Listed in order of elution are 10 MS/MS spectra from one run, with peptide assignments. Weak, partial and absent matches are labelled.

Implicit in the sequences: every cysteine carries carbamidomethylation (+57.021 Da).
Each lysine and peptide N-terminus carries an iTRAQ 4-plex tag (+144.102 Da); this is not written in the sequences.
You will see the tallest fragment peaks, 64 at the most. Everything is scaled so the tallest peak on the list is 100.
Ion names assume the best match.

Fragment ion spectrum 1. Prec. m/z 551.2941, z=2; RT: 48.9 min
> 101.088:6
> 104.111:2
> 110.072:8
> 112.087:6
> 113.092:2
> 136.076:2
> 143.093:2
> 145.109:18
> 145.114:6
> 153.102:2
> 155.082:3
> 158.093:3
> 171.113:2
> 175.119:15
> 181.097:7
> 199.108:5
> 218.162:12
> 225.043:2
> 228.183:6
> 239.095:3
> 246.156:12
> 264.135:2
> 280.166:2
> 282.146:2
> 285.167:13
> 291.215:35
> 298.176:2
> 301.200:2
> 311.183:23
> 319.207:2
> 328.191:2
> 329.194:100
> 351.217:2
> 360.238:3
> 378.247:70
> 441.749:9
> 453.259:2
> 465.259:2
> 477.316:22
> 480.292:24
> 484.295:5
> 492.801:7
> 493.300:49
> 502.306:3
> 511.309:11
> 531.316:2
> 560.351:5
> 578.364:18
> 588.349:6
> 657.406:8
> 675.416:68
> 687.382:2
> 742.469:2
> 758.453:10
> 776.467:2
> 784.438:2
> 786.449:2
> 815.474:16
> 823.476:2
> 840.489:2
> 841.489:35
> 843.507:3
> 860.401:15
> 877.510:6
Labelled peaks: 291.215 (y1) | 378.247 (y2) | 477.316 (y3) | 578.364 (y4) | 675.416 (y5) | 246.156 (b1) | 360.238 (y2-H2O) | 560.351 (y4-H2O) | 657.406 (y5-H2O) | 758.453 (y6-H3PO4) | 329.194 (b2-H3PO4) | 218.162 (a1) | 502.306 (precursor-H3PO4++) | 171.113 (internal PT-CO) | 181.097 (internal PT-H2O) | 199.108 (internal PT) | 280.166 (internal PTV-H2O) | 298.176 (internal PTV) | 145.109 (whole tag)
Plausible peptides:
1. TT(ph)PTVSK (98%)

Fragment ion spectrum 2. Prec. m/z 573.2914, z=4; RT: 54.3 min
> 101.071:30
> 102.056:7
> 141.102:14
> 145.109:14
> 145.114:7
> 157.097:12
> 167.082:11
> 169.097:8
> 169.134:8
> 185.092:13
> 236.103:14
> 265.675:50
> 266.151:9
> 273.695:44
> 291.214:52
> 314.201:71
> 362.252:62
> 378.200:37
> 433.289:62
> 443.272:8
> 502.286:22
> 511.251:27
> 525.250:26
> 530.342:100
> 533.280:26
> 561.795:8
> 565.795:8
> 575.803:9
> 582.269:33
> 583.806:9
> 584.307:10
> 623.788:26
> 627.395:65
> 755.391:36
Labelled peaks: 291.214 (y1) | 362.252 (y2) | 433.289 (y3) | 530.342 (y4) | 265.675 (y4++) | 627.395 (y5) | 314.201 (y5++) | 502.286 (b3) | 525.250 (b8++) | 582.269 (b9++) | 755.391 (b6-H3PO4) | 378.200 (b6-H3PO4++) | 533.280 (b9-H3PO4++) | 583.806 (b10-H3PO4++) | 623.788 (b10-H2O++) | 141.102 (internal PA-CO) | 157.097 (internal PS-CO) | 167.082 (internal PS-H2O) | 169.097 (internal PA) | 185.092 (internal PS) | 266.151 (internal PPA) | 101.071 (immonium Q) | 145.109 (whole tag) | 584.307 (b10-H3PO4++ iso1)
Plausible peptides:
1. NSRPSS(ph)PVNTPSSQPPAAK (80%)
2. NSRPS(ph)SPVNTPSSQPPAAK (15%)

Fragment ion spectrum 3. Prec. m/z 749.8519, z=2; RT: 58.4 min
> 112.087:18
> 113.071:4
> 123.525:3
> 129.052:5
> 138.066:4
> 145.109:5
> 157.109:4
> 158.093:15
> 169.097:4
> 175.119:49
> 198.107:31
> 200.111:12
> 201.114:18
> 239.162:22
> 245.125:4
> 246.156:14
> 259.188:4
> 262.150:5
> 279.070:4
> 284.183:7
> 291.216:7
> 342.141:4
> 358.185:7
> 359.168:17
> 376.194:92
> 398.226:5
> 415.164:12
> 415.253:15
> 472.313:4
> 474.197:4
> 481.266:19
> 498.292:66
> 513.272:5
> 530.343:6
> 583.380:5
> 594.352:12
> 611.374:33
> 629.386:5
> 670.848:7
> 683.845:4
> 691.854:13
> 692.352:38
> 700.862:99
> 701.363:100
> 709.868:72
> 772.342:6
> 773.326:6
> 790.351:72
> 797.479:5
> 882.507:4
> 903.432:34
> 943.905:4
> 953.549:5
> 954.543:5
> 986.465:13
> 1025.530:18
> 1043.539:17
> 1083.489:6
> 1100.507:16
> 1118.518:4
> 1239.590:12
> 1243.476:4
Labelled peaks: 175.119 (y1) | 262.150 (y2) | 376.194 (y3) | 790.351 (y7) | 903.432 (y8) | 415.253 (b2) | 157.109 (y1-H2O) | 158.093 (y1-NH3) | 245.125 (y2-NH3) | 358.185 (y3-H2O) | 359.168 (y3-NH3) | 474.197 (y4-NH3) | 772.342 (y7-H2O) | 773.326 (y7-NH3) | 986.465 (y9-H3PO4) | 1100.507 (y10-H3PO4) | 398.226 (b2-NH3) | 498.292 (b3-H3PO4) | 611.374 (b4-H3PO4) | 1025.530 (b8-H3PO4) | 513.272 (b8-H3PO4++) | 700.862 (precursor-H3PO4++) | 169.097 (internal PA) | 415.164 (internal PAMD) | 112.087 (immonium R-NH3) | 145.109 (whole tag) | 701.363 (precursor-H3PO4++ iso1)
Plausible peptides:
1. RNT(ph)LPAMDNSR (99%)

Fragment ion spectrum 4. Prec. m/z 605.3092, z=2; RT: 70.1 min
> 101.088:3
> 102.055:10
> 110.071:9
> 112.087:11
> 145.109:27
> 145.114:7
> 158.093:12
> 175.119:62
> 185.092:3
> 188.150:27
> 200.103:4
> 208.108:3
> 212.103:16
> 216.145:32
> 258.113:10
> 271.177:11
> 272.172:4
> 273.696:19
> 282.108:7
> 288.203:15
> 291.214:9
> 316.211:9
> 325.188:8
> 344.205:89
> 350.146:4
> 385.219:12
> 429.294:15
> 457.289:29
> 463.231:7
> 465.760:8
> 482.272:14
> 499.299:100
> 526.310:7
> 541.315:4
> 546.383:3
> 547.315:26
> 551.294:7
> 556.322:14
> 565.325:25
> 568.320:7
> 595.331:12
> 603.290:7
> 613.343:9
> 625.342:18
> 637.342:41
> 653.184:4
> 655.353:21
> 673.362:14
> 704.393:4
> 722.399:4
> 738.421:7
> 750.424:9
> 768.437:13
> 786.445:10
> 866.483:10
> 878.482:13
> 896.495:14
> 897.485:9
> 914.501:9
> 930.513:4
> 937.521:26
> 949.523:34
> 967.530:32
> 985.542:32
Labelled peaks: 175.119 (y1) | 288.203 (y2) | 499.299 (y4) | 216.145 (b1) | 344.205 (b2) | 457.289 (b3) | 158.093 (y1-NH3) | 271.177 (y2-NH3) | 385.219 (y3-NH3) | 482.272 (y4-NH3) | 568.320 (y5-H3PO4) | 655.353 (y6-H3PO4) | 768.437 (y7-H3PO4) | 896.495 (y8-H3PO4) | 526.310 (b4-H2O) | 613.343 (b5-H3PO4) | 937.521 (b8-H3PO4) | 188.150 (a1) | 316.211 (a2) | 429.294 (a3) | 556.322 (precursor-H3PO4++) | 212.103 (internal PN) | 325.188 (internal PNL) | 112.087 (immonium R-NH3) | 145.109 (whole tag)
Plausible peptides:
1. AQISS(ph)PNLR (95%)

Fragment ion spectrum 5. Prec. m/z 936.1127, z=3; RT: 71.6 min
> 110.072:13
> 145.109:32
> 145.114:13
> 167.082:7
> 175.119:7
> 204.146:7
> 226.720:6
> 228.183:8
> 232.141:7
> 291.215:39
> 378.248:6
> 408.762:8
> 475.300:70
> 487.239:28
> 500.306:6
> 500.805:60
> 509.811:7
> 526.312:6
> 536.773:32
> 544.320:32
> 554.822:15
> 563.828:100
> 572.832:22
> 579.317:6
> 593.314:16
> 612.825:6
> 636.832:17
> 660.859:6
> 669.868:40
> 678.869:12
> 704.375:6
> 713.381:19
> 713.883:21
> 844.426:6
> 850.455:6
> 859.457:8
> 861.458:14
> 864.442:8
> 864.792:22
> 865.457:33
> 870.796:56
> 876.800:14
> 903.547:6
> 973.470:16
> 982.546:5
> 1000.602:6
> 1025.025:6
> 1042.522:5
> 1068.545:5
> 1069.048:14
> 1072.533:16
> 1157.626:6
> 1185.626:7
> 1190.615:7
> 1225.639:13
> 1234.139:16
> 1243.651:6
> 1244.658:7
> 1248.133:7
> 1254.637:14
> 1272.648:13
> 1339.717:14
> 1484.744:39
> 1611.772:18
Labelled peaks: 291.215 (y1) | 378.248 (y2) | 475.300 (y3) | 232.141 (b1) | 844.426 (b6) | 973.470 (b7) | 487.239 (b7++) | 1072.533 (b8) | 536.773 (b8++) | 1185.626 (b9) | 593.314 (b9++) | 1272.648 (b10) | 636.832 (b10++) | 1484.744 (b12) | 544.320 (y4-H3PO4) | 408.762 (y5-H3PO4++) | 903.547 (y6-H3PO4) | 1000.602 (y7-H3PO4) | 500.805 (y7-H3PO4++) | 1254.637 (b10-H2O) | 204.146 (a1) | 1157.626 (a9) | 1244.658 (a10) | 145.109 (whole tag)
Plausible peptides:
1. SPERTEEVLSPDGS(ph)PSKS(ph)PSK (98%)

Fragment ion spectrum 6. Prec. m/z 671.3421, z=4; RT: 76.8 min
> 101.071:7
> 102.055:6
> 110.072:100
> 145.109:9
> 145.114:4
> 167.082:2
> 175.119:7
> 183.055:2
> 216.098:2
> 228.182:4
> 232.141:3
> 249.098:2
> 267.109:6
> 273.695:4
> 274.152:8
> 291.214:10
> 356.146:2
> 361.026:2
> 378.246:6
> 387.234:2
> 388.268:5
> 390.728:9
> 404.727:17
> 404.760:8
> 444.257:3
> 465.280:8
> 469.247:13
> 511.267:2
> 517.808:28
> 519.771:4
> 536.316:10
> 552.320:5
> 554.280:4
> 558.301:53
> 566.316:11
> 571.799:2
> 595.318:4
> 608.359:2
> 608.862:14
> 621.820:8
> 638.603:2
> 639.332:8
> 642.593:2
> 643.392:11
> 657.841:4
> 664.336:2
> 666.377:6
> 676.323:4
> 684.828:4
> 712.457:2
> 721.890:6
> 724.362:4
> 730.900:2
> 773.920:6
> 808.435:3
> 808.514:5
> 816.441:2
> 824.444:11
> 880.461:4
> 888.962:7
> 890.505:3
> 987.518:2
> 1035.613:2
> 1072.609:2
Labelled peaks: 291.214 (y1) | 378.246 (y2) | 465.280 (y3) | 536.316 (y4) | 808.514 (y5) | 404.760 (y5++) | 517.808 (y7++) | 274.152 (b1) | 387.234 (b2) | 444.257 (b3) | 558.301 (b4) | 404.727 (b6++) | 469.247 (b7++) | 519.771 (b8++) | 684.828 (b11++) | 552.320 (y8-H3PO4++) | 608.862 (y9-H3PO4++) | 666.377 (y10-H3PO4++) | 773.920 (y12-H3PO4++) | 824.444 (y13-H3PO4++) | 888.962 (y14-H3PO4++) | 554.280 (b9-H2O++) | 216.098 (internal SQ) | 249.098 (internal HE-H2O) | 267.109 (internal HE) | 101.071 (immonium Q) | 102.055 (immonium E) | 110.072 (immonium H) | 145.109 (whole tag)
Plausible peptides:
1. ELGNIHETSQDLS(ph)PEKASSK (99%)

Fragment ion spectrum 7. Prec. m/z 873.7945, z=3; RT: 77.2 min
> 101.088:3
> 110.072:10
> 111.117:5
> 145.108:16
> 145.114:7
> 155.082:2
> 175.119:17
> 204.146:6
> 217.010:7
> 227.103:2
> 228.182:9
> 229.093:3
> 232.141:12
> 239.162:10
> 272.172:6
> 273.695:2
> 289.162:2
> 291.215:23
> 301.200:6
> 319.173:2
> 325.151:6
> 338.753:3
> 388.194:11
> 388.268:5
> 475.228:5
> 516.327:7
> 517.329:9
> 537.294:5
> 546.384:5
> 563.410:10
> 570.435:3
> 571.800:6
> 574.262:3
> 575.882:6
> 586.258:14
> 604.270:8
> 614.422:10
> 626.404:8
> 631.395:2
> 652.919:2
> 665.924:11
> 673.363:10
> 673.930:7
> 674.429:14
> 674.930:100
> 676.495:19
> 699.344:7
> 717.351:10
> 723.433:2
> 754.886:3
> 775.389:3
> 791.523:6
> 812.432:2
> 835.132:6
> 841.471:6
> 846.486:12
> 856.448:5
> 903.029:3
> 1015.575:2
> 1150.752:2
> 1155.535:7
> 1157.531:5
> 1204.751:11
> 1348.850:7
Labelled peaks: 291.215 (y1) | 563.410 (y2) | 676.495 (y3) | 338.753 (y3++) | 791.523 (y4) | 1150.752 (y6) | 575.882 (y6++) | 626.404 (y7++) | 1348.850 (y8) | 674.930 (y8++) | 846.486 (y12++) | 903.029 (y13++) | 232.141 (b1) | 319.173 (b2) | 546.384 (y2-NH3) | 273.695 (y2-NH3++) | 665.924 (y8-H2O++) | 723.433 (y9-H2O++) | 1015.575 (y15-NH3++) | 388.194 (b3-H3PO4) | 475.228 (b4-H3PO4) | 604.270 (b5-H3PO4) | 717.351 (b6-H3PO4) | 204.146 (a1) | 229.093 (internal GGN) | 673.363 (internal PTSKD) | 145.108 (whole tag)
Plausible peptides:
1. SSS(ph)SEILGGNDPTSKDIKK (55%)
2. SSSS(ph)EILGGNDPTSKDIKK (40%)

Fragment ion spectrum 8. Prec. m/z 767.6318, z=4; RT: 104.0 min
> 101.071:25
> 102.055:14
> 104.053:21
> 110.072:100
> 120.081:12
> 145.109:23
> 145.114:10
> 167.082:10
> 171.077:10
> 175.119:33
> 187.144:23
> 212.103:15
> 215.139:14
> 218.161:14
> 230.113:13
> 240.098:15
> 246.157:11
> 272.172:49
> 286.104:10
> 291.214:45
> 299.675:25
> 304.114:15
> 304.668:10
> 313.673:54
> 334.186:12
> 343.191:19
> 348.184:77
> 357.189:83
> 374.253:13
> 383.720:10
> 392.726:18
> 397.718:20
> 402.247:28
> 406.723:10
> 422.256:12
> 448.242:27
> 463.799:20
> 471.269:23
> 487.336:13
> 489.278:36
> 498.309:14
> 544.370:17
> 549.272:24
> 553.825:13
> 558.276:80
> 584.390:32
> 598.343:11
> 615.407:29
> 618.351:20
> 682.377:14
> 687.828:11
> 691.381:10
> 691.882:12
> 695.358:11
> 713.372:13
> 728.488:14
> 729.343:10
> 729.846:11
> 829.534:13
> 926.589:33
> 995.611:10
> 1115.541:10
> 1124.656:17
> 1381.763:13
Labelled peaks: 175.119 (y1) | 272.172 (y2) | 544.370 (y3) | 615.407 (y4) | 728.488 (y5) | 829.534 (y6) | 926.589 (y7) | 463.799 (y7++) | 402.247 (b3) | 489.278 (b4) | 313.673 (b5++) | 713.372 (b6) | 357.189 (b6++) | 406.723 (b7++) | 1115.541 (b10) | 558.276 (b10++) | 687.828 (b12++) | 995.611 (y8-H3PO4) | 498.309 (y8-H3PO4++) | 1124.656 (y9-H3PO4) | 1381.763 (y11-H3PO4) | 691.381 (y11-H3PO4++) | 471.269 (b4-H2O) | 304.668 (b5-H2O++) | 695.358 (b6-H2O) | 348.184 (b6-H2O++) | 397.718 (b7-H2O++) | 448.242 (b8-H2O++) | 549.272 (b10-H2O++) | 729.343 (b13-H2O++) | 374.253 (a3) | 187.144 (internal TI-CO) | 212.103 (internal QT-H2O) | 215.139 (internal TI) | 230.113 (internal QT) | 286.104 (internal TSD-H2O) | 304.114 (internal TSD) | 101.071 (immonium Q) | 102.055 (immonium E) | 104.053 (immonium M) | 110.072 (immonium H) | 145.109 (whole tag) | 691.882 (y11-H3PO4++ iso1) | 729.846 (b13-H2O++ iso1)
Plausible peptides:
1. SGISHSVTSDMQTIEQES(ph)PTLAKPR (99%)

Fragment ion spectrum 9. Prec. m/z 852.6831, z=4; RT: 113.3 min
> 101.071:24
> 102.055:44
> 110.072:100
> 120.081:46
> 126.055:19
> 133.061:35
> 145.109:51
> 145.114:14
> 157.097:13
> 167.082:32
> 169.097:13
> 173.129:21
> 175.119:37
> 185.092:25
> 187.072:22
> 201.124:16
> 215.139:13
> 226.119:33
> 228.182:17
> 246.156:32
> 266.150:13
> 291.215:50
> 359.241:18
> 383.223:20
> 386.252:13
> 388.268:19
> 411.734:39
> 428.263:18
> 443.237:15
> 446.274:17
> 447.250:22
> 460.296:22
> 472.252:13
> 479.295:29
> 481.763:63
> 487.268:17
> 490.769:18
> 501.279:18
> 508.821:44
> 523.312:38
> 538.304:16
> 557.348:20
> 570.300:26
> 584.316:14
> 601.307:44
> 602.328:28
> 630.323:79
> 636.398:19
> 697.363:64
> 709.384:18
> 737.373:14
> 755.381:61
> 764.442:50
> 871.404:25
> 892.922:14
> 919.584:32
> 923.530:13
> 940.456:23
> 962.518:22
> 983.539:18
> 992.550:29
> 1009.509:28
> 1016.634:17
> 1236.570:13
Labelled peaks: 291.215 (y1) | 919.584 (y6) | 460.296 (y6++) | 1016.634 (y7) | 508.821 (y7++) | 557.348 (y8++) | 246.156 (b1) | 359.241 (b2) | 446.274 (b3) | 992.550 (y17-H3PO4++) | 428.263 (b3-H2O) | 602.328 (b5-H3PO4) | 102.055 (immonium E) | 120.081 (immonium F) | 145.109 (whole tag)
Plausible peptides:
1. TISSS(ph)PSIESLPGGREFTGS(ph)PPPSATKK (35%)
2. TISS(ph)SPSIESLPGGREFTGS(ph)PPPSATKK (15%)
3. TISSS(ph)PSIESLPGGREFT(ph)GSPPPSATKK (15%)
4. TISSS(ph)PS(ph)IESLPGGREFTGSPPPSATKK (5%)

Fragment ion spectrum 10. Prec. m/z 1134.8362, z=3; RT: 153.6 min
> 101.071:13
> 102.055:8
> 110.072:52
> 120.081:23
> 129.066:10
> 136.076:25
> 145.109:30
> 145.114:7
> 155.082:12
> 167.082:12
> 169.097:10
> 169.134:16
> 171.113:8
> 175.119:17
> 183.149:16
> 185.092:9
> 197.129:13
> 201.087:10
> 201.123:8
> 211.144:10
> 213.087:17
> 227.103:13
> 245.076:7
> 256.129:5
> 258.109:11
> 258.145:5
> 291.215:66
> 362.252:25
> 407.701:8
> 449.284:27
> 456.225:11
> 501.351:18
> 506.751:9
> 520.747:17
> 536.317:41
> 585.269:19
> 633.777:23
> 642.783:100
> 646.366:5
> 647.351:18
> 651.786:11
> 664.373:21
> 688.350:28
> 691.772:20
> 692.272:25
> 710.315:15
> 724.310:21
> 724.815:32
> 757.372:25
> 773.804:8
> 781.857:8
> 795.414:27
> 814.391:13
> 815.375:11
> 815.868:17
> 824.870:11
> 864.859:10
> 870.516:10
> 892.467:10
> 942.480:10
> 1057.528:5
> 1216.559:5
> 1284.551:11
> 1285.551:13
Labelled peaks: 291.215 (y1) | 362.252 (y2) | 449.284 (y3) | 536.317 (y4) | 664.373 (y5) | 795.414 (y6) | 942.480 (y7) | 1216.559 (y9) | 688.350 (b6) | 691.772 (b12++) | 646.366 (y5-H2O) | 647.351 (y5-NH3) | 757.372 (b7-H3PO4) | 814.391 (b8-H3PO4) | 407.701 (b8-H3PO4++) | 456.225 (b9-H3PO4++) | 520.747 (b10-H3PO4++) | 585.269 (b11-H3PO4++) | 1284.551 (b12-H3PO4) | 642.783 (b12-H3PO4++) | 724.310 (b13-H3PO4++) | 129.066 (internal GA) | 155.082 (internal GP) | 171.113 (internal LG) | 201.087 (internal AE) | 201.123 (internal LS) | 227.103 (internal PE) | 245.076 (internal ED) | 258.109 (internal GAE) | 258.145 (internal SLG) | 101.071 (immonium Q) | 102.055 (immonium E) | 120.081 (immonium F) | 136.076 (immonium Y) | 145.109 (whole tag) | 692.272 (b12++ iso1) | 724.815 (b13-H3PO4++ iso1) | 1285.551 (b12-H3PO4 iso1)
Plausible peptides:
1. RGTGGDS(ph)GPEEDYLSLGAEACNFMQSSAK (98%)

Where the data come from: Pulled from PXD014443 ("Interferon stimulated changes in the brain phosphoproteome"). The origin of the sample is Mus musculus. Conditions of this sample: material: primary astrocytes; extract: singly phosphorylated peptides; fraction: 2. Protein digestion was performed with trypsin. Acquisition was done on Q Exactive.